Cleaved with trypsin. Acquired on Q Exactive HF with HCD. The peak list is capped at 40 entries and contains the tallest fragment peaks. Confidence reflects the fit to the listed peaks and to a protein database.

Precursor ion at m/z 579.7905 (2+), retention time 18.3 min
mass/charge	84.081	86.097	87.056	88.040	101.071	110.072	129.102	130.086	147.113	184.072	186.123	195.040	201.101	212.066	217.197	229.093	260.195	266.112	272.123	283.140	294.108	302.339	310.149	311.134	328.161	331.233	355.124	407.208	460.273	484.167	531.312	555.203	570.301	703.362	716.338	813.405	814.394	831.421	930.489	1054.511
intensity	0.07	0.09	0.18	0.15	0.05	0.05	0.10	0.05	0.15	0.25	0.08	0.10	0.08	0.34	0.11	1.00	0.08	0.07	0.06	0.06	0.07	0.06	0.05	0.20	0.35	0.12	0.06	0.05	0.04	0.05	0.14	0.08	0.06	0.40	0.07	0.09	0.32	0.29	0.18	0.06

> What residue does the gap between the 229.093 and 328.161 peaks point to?
Here the gap is 99.068, a match for valine (V) with its residue mass of 99.068.

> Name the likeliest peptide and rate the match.
NNVQGDAEALK (confident, 99%)

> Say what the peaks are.
imm(K-NH3) (84.081) | imm(L/I) (86.097) | a1 (87.056) | imm(D) (88.040) | imm(Q) (101.071) | y1-H2O (129.102) | y1-NH3 (130.086) | y1 (147.113) | b2-NH3 (212.066) | b2 (229.093) | y2 (260.195) | int. AEA (272.123) | b3-H2O (310.149) | b3-NH3 (311.134) | b3 (328.161) | y3 (331.233) | y8-H2O^2 (407.208) | y4 (460.273) | y5 (531.312) | y7 (703.362) | y8-H2O (813.405) | y8-NH3 (814.394) | y8 (831.421) | y9 (930.489)

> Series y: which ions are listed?
y1, y2, y3, y4, y5, y7, y8 and y9.

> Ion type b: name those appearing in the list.
b2 and b3.